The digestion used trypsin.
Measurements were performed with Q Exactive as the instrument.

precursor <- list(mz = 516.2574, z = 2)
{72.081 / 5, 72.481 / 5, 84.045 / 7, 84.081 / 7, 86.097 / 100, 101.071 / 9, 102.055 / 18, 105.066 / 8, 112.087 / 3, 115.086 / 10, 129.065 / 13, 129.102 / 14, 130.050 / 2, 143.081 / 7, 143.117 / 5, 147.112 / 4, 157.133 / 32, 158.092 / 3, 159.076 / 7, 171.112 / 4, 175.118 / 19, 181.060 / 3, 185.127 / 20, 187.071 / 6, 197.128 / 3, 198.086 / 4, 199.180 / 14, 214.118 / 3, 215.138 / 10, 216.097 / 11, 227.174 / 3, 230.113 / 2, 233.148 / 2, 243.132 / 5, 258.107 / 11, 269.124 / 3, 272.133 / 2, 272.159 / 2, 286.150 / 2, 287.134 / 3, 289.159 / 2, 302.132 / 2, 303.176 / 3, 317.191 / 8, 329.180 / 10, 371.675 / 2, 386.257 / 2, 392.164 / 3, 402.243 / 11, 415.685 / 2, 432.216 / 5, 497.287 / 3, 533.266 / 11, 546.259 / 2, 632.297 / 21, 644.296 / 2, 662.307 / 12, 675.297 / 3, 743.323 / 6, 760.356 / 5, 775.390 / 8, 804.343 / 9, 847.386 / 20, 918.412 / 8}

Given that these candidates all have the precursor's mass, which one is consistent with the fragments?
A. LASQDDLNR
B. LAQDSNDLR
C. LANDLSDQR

The answer is LASQDDLNR, option A. b and y ions matched in the spectrum: 8 for A, 4 for B and 5 for C.

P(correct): 0.99
Fragment annotation: immonium Q-NH3 = 84.045, immonium L/I = 86.097, immonium Q = 101.071, immonium R-NH3 = 112.087, a2 = 157.133, y1-NH3 = 158.092, internal AS = 159.076, y1 = 175.118, b2 = 185.127, internal SQ-H2O = 198.086, internal SQ = 216.097, internal ASQ-H2O = 269.124, y2-NH3 = 272.133, b3 = 272.159, internal ASQ = 287.134, y2 = 289.159, y6-H2O^2 = 371.675, y3 = 402.243, y7-NH3^2 = 415.685, y5 = 632.297, y6-NH3 = 743.323, y6 = 760.356, y7 = 847.386
Another precursor seems to contribute: AGELETDAAR, charge 2, m/z 516.75; its peaks: b2 = 129.065, b3 = 258.107, y3 = 317.191, y4 = 432.216, y5 = 533.266, y6 = 662.307, y7 = 775.390